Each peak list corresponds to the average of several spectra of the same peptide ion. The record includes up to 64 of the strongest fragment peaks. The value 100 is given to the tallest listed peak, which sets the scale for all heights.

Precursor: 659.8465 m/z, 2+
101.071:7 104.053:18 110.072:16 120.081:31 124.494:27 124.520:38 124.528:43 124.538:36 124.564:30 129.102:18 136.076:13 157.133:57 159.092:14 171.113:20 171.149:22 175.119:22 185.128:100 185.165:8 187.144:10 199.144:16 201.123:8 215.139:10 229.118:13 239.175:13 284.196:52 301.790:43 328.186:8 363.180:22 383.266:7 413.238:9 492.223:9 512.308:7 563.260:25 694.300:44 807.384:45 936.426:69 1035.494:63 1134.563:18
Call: ALVVEIMAEGMR (prob. 99%)
PTMs: none | Elemental formula: C56H99N15O17S2 | Monoisotopic mass: 1317.6785 Da | Intensity explained: 62% | Backbone bonds with an ion: 9 of 11 | Protein match: HTH-type transcriptional regulator UidR (uidR, P0ACT6) | Location: 103-114 | Organism: Escherichia coli
Fragment annotation: 104.053 -> Imm-M; 157.133 -> a2; 171.149 -> int(VV-CO); 175.119 -> y1; 185.128 -> b2; 199.144 -> int(VV); 201.123 -> int(VE-CO); 229.118 -> int(VE); 284.196 -> b3; 328.186 -> int(VVE); 363.180 -> y3; 383.266 -> b4; 492.223 -> y4; 512.308 -> b5; 563.260 -> y5; 694.300 -> y6; 807.384 -> y7; 936.426 -> y8; 1035.494 -> y9; 1134.563 -> y10

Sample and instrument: Material from Escherichia coli was analysed. For these spectra the fragmentation method was HCD.